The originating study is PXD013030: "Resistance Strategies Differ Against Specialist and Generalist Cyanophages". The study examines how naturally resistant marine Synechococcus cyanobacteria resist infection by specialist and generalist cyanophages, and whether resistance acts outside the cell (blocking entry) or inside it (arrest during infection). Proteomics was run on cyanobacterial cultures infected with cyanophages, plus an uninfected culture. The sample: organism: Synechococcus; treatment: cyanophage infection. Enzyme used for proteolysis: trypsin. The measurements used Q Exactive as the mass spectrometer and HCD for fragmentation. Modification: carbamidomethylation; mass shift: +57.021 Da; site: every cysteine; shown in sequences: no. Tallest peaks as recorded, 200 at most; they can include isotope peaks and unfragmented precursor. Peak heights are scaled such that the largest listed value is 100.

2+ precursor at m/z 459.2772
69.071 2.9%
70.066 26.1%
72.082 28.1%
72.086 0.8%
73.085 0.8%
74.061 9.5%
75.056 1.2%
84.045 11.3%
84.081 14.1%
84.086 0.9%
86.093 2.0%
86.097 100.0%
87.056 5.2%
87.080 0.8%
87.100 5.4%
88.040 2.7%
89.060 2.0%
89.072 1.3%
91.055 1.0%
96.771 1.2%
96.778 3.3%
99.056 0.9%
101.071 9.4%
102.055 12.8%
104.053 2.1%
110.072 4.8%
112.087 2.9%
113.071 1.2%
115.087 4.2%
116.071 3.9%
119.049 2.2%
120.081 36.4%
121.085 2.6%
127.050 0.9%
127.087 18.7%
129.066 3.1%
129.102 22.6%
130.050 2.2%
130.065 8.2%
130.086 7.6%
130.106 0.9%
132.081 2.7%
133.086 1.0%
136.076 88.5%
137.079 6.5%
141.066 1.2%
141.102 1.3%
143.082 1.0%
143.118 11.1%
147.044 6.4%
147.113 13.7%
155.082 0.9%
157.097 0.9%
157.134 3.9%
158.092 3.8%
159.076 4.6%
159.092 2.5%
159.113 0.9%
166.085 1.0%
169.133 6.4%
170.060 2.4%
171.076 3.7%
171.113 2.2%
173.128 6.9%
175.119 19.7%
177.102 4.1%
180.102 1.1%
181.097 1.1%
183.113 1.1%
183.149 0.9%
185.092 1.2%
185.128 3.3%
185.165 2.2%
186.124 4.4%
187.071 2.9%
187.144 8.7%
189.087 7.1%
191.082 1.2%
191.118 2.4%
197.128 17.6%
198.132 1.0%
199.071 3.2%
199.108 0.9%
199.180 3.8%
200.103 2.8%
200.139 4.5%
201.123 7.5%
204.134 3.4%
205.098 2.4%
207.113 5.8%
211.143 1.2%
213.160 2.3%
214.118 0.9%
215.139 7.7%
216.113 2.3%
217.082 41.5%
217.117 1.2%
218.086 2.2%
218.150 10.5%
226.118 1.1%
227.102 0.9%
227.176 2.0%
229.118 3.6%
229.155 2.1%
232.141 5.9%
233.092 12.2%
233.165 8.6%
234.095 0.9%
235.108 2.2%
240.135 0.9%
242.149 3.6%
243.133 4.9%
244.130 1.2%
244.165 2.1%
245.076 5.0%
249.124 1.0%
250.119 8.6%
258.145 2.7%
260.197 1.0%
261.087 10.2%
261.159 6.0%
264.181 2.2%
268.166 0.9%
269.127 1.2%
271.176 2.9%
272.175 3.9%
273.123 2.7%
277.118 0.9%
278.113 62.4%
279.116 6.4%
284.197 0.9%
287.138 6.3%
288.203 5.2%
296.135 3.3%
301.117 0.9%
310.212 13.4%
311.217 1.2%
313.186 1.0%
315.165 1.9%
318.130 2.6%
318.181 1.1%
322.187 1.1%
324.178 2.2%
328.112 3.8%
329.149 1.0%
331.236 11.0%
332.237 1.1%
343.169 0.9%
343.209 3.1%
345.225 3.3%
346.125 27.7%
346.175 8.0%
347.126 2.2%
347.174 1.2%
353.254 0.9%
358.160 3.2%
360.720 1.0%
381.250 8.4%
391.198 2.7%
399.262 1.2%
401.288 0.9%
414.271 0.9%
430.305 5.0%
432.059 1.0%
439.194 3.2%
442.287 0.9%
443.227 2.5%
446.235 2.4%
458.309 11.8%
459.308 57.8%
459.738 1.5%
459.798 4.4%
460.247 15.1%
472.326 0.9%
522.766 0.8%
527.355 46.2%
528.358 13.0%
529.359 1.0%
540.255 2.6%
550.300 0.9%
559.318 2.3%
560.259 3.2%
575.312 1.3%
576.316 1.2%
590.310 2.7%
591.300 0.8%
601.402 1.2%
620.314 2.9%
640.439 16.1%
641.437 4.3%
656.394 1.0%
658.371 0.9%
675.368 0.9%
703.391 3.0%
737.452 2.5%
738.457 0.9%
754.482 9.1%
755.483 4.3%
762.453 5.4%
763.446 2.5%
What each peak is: {"147.113": "y1 +K", "218.150": "y2 +A", "331.236": "y3 +L", "430.305": "y4 +V", "527.355": "y5 +P", "264.181": "y5^2+", "640.439": "y6 +I", "754.482": "y7 +N", "278.113": "b2 +YN", "391.198": "b3 +I", "129.102": "y1-H2O", "130.086": "y1-NH3", "200.139": "y2-H2O", "201.123": "y2-NH3", "737.452": "y7-NH3", "261.087": "b2-NH3", "250.119": "a2", "157.134": "internal LA-CO", "169.133": "internal PV-CO", "183.149": "internal IP-CO", "185.128": "internal LA", "185.165": "internal VL-CO", "197.128": "internal PV", "211.143": "internal IP", "213.160": "internal VL", "284.197": "internal VLA", "310.212": "internal IPV", "381.250": "internal PVLA", "70.066": "imm(P)", "72.082": "imm(V)", "84.081": "imm(K-NH3)", "86.097": "imm(L/I)", "87.056": "imm(N)", "136.076": "imm(Y)", "73.085": "imm(V) isotope", "87.100": "imm(L/I) isotope", "137.079": "imm(Y) isotope", "198.132": "internal PV isotope", "279.116": "b2 isotope", "311.217": "internal IPV isotope", "332.237": "y3 isotope", "528.358": "y5 isotope", "529.359": "y5 2nd isotope", "641.437": "y6 isotope", "738.457": "y7-NH3 isotope", "755.483": "y7 isotope"}
Best candidate: YNIPVLAK
Conf.: 99%
Formula: C44H72N10O11
Share of listed intensity explained: 49%
Bond coverage: 7 of 7
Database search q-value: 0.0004